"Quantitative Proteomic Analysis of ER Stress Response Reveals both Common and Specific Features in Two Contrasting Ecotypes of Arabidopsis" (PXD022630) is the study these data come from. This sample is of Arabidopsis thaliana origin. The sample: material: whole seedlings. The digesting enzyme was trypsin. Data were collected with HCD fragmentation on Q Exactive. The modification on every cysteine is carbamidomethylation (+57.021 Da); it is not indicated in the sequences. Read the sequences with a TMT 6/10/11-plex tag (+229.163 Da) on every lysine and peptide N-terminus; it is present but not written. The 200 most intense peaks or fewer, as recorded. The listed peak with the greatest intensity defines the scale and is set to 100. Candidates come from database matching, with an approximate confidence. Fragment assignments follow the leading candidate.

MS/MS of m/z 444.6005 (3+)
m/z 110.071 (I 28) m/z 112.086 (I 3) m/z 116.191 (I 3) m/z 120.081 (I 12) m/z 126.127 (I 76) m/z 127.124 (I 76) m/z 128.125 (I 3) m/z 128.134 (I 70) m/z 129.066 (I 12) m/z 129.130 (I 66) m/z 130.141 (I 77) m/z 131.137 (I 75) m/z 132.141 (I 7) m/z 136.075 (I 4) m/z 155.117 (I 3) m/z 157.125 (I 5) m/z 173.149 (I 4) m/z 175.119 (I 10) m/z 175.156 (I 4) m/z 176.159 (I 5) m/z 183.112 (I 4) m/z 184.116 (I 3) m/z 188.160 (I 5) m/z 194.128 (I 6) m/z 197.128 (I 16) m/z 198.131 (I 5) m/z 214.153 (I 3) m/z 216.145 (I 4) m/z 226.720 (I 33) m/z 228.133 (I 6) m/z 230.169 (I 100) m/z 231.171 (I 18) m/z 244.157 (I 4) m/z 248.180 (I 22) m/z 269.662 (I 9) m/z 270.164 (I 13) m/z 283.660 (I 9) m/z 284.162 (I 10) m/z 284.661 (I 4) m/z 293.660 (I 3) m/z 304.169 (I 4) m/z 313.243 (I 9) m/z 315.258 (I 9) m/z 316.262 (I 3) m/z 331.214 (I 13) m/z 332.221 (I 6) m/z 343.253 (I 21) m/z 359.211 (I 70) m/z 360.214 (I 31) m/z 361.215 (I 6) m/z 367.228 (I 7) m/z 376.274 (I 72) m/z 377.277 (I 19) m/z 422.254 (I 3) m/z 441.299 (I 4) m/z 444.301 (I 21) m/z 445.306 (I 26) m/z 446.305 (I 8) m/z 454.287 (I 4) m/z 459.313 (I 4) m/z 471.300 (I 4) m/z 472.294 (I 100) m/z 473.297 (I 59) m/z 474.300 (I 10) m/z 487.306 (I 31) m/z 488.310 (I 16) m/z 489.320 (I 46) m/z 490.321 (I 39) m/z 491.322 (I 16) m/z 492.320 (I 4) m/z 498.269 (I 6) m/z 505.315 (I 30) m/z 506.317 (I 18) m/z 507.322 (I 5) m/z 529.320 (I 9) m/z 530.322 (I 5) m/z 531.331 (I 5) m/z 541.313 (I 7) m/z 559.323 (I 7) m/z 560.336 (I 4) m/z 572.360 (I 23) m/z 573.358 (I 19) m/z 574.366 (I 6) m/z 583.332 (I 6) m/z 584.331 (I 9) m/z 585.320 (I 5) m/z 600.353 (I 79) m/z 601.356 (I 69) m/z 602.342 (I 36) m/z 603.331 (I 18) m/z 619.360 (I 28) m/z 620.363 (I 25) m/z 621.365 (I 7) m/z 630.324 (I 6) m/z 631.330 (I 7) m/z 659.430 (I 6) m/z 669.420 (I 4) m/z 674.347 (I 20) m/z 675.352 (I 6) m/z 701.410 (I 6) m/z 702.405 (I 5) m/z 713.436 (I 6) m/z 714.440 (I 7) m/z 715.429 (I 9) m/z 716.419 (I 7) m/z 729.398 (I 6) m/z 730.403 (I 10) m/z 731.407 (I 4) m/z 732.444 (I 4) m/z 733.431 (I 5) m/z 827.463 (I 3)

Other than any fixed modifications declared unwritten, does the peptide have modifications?
Negative.

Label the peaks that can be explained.
376.274 -> y(1) | 505.315 -> y(2) | 619.360 -> y(3) | 732.444 -> y(4) | 359.211 -> b(1) | 472.294 -> b(2) | 600.353 -> b(3) | 713.436 -> b(4) | 487.306 -> y(2)-18 | 244.157 -> y(2)-18^2+ | 601.356 -> y(3)-18 | 714.440 -> y(4)-18 | 454.287 -> b(2)-18 | 583.332 -> b(3)-17 | 331.214 -> a(1) | 572.360 -> a(3) | 228.133 -> internal LN | 230.169 -> tag ion | 126.127 -> reporter | 127.124 -> reporter | 128.125 -> reporter | 128.134 -> reporter | 129.130 -> reporter | 130.141 -> reporter | 131.137 -> reporter | 132.141 -> reporter M+1 | 231.171 -> tag ion M+1 | 332.221 -> a(1) M+1 | 360.214 -> b(1) M+1 | 361.215 -> b(1) M+2 | 377.277 -> y(1) M+1 | 473.297 -> b(2) M+1 | 474.300 -> b(2) M+2 | 488.310 -> y(2)-18 M+1 | 506.317 -> y(2) M+1 | 507.322 -> y(2) M+2

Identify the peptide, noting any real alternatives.
ELQLNEK (confidence 99%)

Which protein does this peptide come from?
Protein COFACTOR ASSEMBLY OF COMPLEX C SUBUNIT B CCB1, chloroplastic (CCB1, Q9LSE4), residues 248 to 254; number of other genes with the same peptide: 2.

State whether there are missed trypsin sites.
No.